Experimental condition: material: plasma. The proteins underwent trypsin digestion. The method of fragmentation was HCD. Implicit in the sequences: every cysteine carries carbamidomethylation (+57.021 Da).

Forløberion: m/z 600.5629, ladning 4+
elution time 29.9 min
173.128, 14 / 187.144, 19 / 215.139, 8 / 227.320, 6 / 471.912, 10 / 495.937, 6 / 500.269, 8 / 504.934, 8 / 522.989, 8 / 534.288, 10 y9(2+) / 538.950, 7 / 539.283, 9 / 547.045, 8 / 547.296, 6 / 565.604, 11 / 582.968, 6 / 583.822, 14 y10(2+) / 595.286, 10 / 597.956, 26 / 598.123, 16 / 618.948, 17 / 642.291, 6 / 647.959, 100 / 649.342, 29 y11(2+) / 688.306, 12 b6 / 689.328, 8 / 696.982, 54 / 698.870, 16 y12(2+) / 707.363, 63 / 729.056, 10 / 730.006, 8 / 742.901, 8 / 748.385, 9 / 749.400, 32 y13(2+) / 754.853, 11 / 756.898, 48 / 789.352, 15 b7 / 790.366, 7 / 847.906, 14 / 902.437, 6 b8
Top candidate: MRPSTDTITVMVENSHGLRVR
Confidence: very likely
Modified residues: none
Monoisotopic mass: 2398.2209 Da
Error: +0.7 ppm
Precursor neutral mass: 2398.222 Da